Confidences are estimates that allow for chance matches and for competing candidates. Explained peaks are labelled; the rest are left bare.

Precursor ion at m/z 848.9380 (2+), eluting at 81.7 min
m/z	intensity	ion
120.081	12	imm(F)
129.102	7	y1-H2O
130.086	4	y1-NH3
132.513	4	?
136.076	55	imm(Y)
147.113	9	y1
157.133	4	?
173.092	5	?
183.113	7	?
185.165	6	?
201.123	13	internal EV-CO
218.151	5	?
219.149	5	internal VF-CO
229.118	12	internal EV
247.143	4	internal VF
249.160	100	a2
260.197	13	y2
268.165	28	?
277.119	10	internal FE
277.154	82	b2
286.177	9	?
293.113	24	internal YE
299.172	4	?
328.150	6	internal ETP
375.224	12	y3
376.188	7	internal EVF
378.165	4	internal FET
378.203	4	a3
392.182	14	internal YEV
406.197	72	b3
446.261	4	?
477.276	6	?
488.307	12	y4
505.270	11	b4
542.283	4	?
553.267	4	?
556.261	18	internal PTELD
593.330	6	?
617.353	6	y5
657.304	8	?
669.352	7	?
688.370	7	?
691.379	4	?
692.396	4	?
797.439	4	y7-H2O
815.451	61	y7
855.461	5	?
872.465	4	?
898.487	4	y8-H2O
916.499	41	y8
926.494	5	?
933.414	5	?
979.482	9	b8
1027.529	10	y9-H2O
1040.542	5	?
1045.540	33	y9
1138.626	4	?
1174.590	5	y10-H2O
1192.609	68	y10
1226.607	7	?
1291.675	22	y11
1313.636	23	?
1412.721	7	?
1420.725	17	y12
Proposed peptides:
* LYEVFETPTELDLK (confidence 99%)
Share of listed intensity explained: 81%; Bond coverage: 12 of 13; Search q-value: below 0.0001; From protein: Glutamate--tRNA ligase 1 (gltX1, A1B0F1); Organism: Paracoccus denitrificans; Residues the ladder does not order: L1-Y2

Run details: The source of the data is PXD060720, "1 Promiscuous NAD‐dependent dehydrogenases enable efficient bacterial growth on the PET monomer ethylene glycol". Biological source: Paracoccus denitrificans SD1. The sample: material: cells. Protease used: trypsin. Data were collected with HCD fragmentation on Orbitrap Exploris 480.